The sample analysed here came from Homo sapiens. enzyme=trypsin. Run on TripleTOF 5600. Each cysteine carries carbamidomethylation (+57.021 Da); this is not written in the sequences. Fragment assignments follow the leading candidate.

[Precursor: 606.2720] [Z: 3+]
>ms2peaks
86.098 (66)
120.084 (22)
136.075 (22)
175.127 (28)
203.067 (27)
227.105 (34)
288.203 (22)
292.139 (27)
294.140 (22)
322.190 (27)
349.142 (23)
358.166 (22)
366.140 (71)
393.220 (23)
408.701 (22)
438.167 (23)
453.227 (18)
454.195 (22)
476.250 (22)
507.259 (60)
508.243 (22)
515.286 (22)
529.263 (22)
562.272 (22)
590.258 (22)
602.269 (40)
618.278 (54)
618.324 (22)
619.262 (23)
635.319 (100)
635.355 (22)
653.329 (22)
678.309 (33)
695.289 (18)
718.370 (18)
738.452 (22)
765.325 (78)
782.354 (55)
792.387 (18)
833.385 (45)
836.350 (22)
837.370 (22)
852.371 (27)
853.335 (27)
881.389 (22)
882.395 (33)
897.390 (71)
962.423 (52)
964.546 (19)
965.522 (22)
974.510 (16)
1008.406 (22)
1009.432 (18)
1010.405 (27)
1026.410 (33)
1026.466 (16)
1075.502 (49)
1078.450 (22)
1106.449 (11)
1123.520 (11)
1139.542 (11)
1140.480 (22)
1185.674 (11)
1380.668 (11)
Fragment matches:
- 322.19: y2
- 393.22: y3
- 507.26: y4
- 635.32: y5
- 782.35: y6
- 897.39: y7
- 1380.67: y11
- 203.07: b2
- 678.31: b6
- 765.33: y6-17
- 833.39: y7-64
- 1008.41: y8-18
- 618.28: y10-17^2+
- 476.25: internal YAQL
- 86.10: imm. L/I
- 136.08: imm. Y
First choice: SDYAQLLEDM[Oxidation]QNAFR
P(correct): 99%
Other contenders: none close
Elemental formula: C77H117N21O28S
Calculated monoisotopic mass: 1815.8098 Da
Intensity explained: 38%
Protein's organism: Homo sapiens
Stretches of unproven order: S1-D2, Y3-A4, Q5-L6, L7-E8, F14-R15